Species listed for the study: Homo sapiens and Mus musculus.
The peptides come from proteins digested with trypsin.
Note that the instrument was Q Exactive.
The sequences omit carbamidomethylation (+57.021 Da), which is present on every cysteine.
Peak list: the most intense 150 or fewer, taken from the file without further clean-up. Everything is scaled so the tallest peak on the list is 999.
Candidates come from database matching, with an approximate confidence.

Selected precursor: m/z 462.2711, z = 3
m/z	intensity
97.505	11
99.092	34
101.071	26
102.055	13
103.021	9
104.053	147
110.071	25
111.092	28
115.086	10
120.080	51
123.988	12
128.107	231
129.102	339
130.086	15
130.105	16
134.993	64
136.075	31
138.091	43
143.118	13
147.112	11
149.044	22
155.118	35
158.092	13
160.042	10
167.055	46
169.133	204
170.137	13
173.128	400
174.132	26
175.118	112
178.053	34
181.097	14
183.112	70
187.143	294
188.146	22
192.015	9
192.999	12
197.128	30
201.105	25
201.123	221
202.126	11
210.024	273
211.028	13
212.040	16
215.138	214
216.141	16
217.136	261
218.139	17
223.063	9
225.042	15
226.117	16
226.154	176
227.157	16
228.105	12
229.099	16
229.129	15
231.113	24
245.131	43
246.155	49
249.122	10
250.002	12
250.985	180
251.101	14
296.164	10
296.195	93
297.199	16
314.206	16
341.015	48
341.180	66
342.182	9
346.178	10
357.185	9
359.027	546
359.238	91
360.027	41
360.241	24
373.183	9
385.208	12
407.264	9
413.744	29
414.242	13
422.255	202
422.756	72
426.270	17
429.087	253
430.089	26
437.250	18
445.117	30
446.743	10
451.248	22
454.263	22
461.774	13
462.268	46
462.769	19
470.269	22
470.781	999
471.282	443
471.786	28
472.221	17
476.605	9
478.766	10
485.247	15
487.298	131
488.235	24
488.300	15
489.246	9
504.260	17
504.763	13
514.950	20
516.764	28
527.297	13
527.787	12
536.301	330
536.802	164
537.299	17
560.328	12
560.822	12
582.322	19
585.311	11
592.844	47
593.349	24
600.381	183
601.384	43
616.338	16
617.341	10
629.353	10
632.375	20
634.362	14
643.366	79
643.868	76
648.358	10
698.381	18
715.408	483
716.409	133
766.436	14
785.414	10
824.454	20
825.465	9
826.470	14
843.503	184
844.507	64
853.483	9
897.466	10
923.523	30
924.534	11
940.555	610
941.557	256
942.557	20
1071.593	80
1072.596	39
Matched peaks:
immonium Q 101.071
immonium M 104.053
y1-NH3 158.092
a2 173.128
a2 isotope 174.132
y1 175.118
b2-H2O 183.112
internal TI-CO 187.143
internal TI-CO isotope 188.146
internal TI-H2O 197.128
internal MP-CO 201.105
b2 201.123
b2 isotope 202.126
internal TI 215.138
internal TI isotope 216.141
internal IM-CO 217.136
internal IM-CO isotope 218.139
internal PK 226.154
internal PK isotope 227.157
internal MP 229.099
y2-NH3 229.129
internal IM 245.131
y2 246.155
b3-H2O 296.195
b3-H2O isotope 297.199
b3 314.206
internal PKD 341.180
internal IMP 342.182
internal TIM 346.178
y3 359.238
y3 isotope 360.241
y7-NH3^2 413.744
y7-NH3^2 isotope 414.242
y7^2 422.255
y7^2 isotope 422.756
internal IQLA 426.270
internal PKDI 454.263
precursor^3 462.268
y4-NH3 470.269
y8^2 470.781
y8^2 isotope 471.282
y8^2 2nd isotope 471.786
internal MPKD 472.221
y4 487.298
y4 isotope 488.300
y9-H2O^2 527.297
y9-NH3^2 527.787
y9^2 536.301
y9^2 isotope 536.802
y9^2 2nd isotope 537.299
internal PKDIQ 582.322
y10^2 592.844
y10^2 isotope 593.349
y5 600.381
y5 isotope 601.384
y11-H2O^2 634.362
y11^2 643.366
y11^2 isotope 643.868
y6-NH3 698.381
y6 715.408
y6 isotope 716.409
b7 785.414
y7-NH3 826.470
y7 843.503
y7 isotope 844.507
y8-NH3 923.523
y8-NH3 isotope 924.534
y8 940.555
y8 isotope 941.557
y8 2nd isotope 942.557
y9 1071.593
y9 isotope 1072.596
Peptide: VTIMPKDIQLAR
Certainty: 99%
Not ruled out: none close
Modifications: none; Chemical formula: C61H109N17O17S; Precursor mass error: +0.5 ppm; Backbone bonds with an ion: 11 of 11; Observed mass: 1383.791 Da; Residues whose order the peaks leave open: none